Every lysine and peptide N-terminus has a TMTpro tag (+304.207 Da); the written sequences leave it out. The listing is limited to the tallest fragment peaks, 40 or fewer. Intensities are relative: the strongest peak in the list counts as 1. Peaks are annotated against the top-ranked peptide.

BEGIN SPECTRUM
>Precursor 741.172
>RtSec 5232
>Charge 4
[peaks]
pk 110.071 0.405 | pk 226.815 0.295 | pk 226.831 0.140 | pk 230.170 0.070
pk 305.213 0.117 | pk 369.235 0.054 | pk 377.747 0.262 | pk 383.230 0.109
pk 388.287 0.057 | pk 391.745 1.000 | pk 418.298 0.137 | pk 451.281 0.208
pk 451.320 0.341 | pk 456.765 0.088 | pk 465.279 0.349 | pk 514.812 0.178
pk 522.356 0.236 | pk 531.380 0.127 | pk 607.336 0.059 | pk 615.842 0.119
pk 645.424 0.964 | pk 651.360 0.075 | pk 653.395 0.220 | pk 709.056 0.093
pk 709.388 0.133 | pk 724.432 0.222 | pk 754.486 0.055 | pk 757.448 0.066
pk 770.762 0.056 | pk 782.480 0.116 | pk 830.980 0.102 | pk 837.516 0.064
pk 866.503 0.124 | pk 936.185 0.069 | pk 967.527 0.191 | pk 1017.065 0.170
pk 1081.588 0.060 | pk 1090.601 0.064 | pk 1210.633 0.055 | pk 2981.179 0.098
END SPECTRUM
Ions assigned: 451.320 y1 +K; 522.356 y2 +A; 653.395 y3 +M; 724.432 y4 +A; 837.516 y5 +L; 1081.588 y7 +DE; 757.448 y8++ +K; 830.980 y9++ +F; 866.503 y10++ +A; 967.527 y12++ +SD; 1017.065 y13++ +V; 1090.601 y14++ +F; 418.298 b1 +I; 531.380 b2 +L; 645.424 b3 +N; 782.480 b4 +H; 391.745 b4++; 465.279 b5++ +F; 514.812 b6++ +V; 615.842 b8++ +SD; 651.360 b9++ +A; 709.056 b13+++; 383.230 b4-NH3++; 456.765 b5-NH3++; 754.486 a4; 110.071 Imm-H; 305.213 intact tag; 709.388 b13+++ iso1
Peptide candidates:
* ILNHFVSDAFKDELAMAK, probability 0.99
Calculated monoisotopic mass: 2960.6615 Da; Share of listed intensity explained: 81%; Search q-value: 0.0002; Protein match: Uncharacterized protein (Bd0857, Q6MPJ6)

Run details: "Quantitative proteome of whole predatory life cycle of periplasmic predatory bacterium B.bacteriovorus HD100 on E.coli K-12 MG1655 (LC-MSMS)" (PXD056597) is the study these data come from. Sampled organism(s): Bdellovibrio bacteriovorus HD100. Sample conditions: strain: HD100 and K-12 MG1655; material: cell pellet; genotype: wild type; medium: Ca/HEPES buffer. The enzyme used for digestion was trypsin. The instrument was Orbitrap Fusion Lumos.